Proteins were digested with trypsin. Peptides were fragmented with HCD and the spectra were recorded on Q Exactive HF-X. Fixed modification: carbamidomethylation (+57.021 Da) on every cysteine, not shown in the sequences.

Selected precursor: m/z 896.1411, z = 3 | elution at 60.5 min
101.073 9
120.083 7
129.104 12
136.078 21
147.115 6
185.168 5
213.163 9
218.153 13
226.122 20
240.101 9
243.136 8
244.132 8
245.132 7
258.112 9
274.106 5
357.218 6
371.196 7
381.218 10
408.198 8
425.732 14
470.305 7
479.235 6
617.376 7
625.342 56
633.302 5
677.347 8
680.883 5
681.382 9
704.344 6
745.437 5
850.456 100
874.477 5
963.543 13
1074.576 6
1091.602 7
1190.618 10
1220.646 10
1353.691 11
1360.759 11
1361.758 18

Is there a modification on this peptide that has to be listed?
The answer is no.

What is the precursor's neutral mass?
Neutral mass: 2685.401 Da; formula: (m/z − 1.00728) × 3.

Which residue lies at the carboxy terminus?
That is lysine (K).

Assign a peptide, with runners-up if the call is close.
DKLLFQESTQYLEQLPQPFYAK, very high, 99%

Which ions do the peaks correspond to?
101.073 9 immonium Q
120.083 7 immonium F
129.104 12 y1-18
136.078 21 immonium Y
147.115 6 y1
185.168 5 none
213.163 9 none
218.153 13 y2
226.122 20 b2-18
240.101 9 int(QE-18)
243.136 8 int(LE)
244.132 8 b2
245.132 7 int(PF)
258.112 9 int(QE)
274.106 5 none
357.218 6 b3
371.196 7 int(LEQ)
381.218 10 y3
408.198 8 int(PFY)
425.732 14 y7^2
470.305 7 b4
479.235 6 int(PFYA)
617.376 7 b5
625.342 56 y5
633.302 5 none
677.347 8 b11^2
680.883 5 none
681.382 9 none
704.344 6 int(PQPFYA)
745.437 5 b6
850.456 100 y7
874.477 5 b7
963.543 13 y8
1074.576 6 y9-17
1091.602 7 y9
1190.618 10 b10
1220.646 10 y10
1353.691 11 b11
1360.759 11 none
1361.758 18 none